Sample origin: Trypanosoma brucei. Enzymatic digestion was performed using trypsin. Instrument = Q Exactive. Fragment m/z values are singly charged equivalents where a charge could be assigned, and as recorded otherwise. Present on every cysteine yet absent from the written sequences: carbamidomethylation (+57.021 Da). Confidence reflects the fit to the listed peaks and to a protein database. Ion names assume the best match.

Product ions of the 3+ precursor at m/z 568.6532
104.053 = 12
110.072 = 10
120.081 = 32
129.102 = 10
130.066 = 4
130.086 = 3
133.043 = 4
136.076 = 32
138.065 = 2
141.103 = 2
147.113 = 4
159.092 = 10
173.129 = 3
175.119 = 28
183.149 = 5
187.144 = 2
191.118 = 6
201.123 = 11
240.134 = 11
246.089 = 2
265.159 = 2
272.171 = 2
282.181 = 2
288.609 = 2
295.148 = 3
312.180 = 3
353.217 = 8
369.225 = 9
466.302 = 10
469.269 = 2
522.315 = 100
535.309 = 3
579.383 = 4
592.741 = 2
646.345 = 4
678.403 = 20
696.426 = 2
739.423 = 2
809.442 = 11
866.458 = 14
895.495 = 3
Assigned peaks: 175.119 = y_1+ +R, 312.180 = y_2+ +H, 522.315 = y_4+ +PL, 678.403 = y_6+ +GV, 809.442 = y_7+ +M, 866.458 = y_8+ +G, 282.181 = b_3+ +LPA, 353.217 = b_4+ +A, 466.302 = b_5+ +L, 579.383 = b_6+ +L, 739.423 = b_7+ +C, 895.495 = b_9+ +VG, 295.148 = y_2-NH3+, 183.149 = a_2+, 240.134 = int(PAA), 246.089 = int(GMG), 104.053 = immonium M, 110.072 = immonium H, 133.043 = immonium C(cam)
Putative peptide: LPAALLCVGMGVPLHR
Est. probability: 0.99
Competing matches: none in contention
Modifications: only the fixed ones
Monoisotopic mass: 1702.9375 Da
Mass error: +0.2 ppm
Matched intensity: 63%
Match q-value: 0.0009
Observed mass: 1702.938 Da
Cleavage: one end was not made by the enzyme
Order not fixed by the main ion series: L1-A3, G11-V12, P13-L14